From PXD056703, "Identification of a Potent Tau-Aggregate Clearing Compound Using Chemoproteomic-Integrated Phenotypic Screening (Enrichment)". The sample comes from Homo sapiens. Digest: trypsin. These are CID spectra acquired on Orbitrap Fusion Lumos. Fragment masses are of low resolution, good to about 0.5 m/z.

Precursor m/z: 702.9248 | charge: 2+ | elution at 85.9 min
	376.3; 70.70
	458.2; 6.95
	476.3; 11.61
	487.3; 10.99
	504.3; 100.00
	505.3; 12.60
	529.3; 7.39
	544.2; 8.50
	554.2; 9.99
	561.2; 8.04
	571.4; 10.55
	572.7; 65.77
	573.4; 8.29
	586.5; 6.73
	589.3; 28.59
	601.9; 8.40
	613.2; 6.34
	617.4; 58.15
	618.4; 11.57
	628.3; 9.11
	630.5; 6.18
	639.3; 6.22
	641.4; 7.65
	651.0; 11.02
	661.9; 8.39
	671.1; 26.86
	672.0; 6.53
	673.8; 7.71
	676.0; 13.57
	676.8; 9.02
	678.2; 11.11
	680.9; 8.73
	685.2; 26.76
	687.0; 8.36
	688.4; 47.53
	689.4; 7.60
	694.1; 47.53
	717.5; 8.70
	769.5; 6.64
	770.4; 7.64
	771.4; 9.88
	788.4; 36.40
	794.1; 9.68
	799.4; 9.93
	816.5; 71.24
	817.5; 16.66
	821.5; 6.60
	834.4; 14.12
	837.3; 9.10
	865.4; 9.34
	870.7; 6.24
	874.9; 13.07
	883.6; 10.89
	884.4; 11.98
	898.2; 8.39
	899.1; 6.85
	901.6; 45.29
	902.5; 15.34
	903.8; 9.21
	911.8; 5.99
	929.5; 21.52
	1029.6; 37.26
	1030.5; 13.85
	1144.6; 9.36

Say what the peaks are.
376.3 is y1, 458.2 is b4-H2O, 476.3 is b4, 487.3 is y2-NH3, 504.3 is y2, 505.3 is y2 13C, 529.3 is y7^2, 571.4 is b5-H2O, 572.7 is y8^2, 589.3 is b5, 617.4 is y3, 618.4 is y3 13C, 688.4 is y4, 694.1 is parent-H2O^2, 717.5 is b6, 770.4 is b7-H2O, 771.4 is b7-NH3, 788.4 is b7, 816.5 is y5, 817.5 is y5 13C, 883.6 is b8-H2O, 884.4 is b8-NH3, 901.6 is b8, 902.5 is b8 13C, 929.5 is y6, 1029.6 is b9, 1030.5 is b9 13C, 1144.6 is y8

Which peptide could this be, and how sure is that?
{"FISQLQALQK(tmt)": "99%"}

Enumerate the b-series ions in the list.
b4, b5, b6, b7, b8 and b9.

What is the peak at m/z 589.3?
mz=589.3; ion=b5; description=the first 5 residues (FISQL), charge 1+